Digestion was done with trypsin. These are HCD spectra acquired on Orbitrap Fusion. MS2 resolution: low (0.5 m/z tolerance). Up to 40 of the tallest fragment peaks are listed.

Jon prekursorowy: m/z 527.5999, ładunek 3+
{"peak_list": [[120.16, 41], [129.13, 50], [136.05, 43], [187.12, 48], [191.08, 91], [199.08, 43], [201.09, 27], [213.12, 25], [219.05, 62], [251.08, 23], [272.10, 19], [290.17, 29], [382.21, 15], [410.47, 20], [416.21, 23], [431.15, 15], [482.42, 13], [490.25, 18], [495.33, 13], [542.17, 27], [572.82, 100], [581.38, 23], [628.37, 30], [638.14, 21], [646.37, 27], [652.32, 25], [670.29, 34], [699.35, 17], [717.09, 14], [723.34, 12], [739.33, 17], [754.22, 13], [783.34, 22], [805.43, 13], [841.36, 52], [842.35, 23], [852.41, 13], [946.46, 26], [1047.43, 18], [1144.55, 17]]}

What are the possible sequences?
- AFAFPTYLQTHER, near certain

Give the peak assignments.
y9 2+ = 572.82 | a2 = 191.08 | b2 = 219.05 | immonium Y = 136.05 | immonium F = 120.16 | y5 = 670.29 | b3 = 290.17 | b2-H2O = 201.09 | y10 2+ = 646.37 | y4 = 542.17 | y7 = 946.46 | y5-H2O = 652.32 | y6 = 783.34 | b3-H2O = 272.10 | y8 = 1047.43 | y9 = 1144.55 | y9 3+ = 382.21 | y10 3+ = 431.15

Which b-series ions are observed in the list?
b2 and b3.

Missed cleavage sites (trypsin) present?
There are none.